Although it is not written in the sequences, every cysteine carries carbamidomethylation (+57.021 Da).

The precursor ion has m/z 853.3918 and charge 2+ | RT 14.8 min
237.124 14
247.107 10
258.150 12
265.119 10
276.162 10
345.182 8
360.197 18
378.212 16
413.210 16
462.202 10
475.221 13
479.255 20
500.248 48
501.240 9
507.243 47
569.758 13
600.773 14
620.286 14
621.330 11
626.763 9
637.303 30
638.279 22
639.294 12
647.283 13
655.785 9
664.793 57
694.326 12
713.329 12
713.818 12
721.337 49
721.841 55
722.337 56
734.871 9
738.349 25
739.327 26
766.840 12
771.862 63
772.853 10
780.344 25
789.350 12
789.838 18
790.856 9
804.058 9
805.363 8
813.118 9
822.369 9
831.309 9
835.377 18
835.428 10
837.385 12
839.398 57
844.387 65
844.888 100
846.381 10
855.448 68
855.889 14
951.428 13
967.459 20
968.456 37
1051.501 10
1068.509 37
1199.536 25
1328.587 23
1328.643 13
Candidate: YTIEMTQTTHSHEK
P(correct): 99%
Other candidates: none close
Molecular formula: C72H112N20O26S | Monoisotopic mass: 1704.7777 Da | Precursor error: -5.1 ppm | Bond coverage: 12 of 13 | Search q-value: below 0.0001 | Observed mass: 1704.769 Da | Order not shown by the fragments: H12-E13
Ion assignments:
237.124 14 a2
247.107 10 b2-H2O
258.150 12 y2-H2O
265.119 10 b2
276.162 10 ?
345.182 8 ?
360.197 18 b3-H2O
378.212 16 ?
413.210 16 y3
462.202 10 int MTQT
475.221 13 y8-H2O²⁺
479.255 20 ?
500.248 48 y4
501.240 9 ?
507.243 47 b4
569.758 13 ?
600.773 14 ?
620.286 14 b5-H2O
621.330 11 ?
626.763 9 ?
637.303 30 y5
638.279 22 b5
639.294 12 ?
647.283 13 b11²⁺
655.785 9 y11-H2O²⁺
664.793 57 y11²⁺
694.326 12 ?
713.329 12 ?
713.818 12 ?
721.337 49 y12²⁺
721.841 55 y12²⁺ iso1
722.337 56 y12²⁺ iso2
734.871 9 ?
738.349 25 y6
739.327 26 b6
766.840 12 ?
771.862 63 y13²⁺
772.853 10 ?
780.344 25 b13²⁺
789.350 12 ?
789.838 18 ?
790.856 9 ?
804.058 9 ?
805.363 8 ?
813.118 9 ?
822.369 9 y7-NH3
831.309 9 ?
835.377 18 ?
835.428 10 ?
837.385 12 ?
839.398 57 y7
844.387 65 prec-H2O²⁺
844.888 100 prec-NH3²⁺
846.381 10 ?
855.448 68 ?
855.889 14 ?
951.428 13 b8-NH3
967.459 20 y8
968.456 37 b8
1051.501 10 y9-NH3
1068.509 37 y9
1199.536 25 y10
1328.587 23 y11
1328.643 13 ?

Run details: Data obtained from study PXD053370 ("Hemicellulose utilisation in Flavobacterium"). Taxonomy: Flavobacterium sp. F52. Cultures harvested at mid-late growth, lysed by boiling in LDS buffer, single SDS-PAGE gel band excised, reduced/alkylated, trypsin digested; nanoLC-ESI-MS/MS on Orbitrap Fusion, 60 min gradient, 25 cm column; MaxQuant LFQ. Sample details: strain: DSM2064 (UW101); material: whole cells; medium: minimal A medium with xyloglucan. Protease used: trypsin. Instrument | Orbitrap Fusion.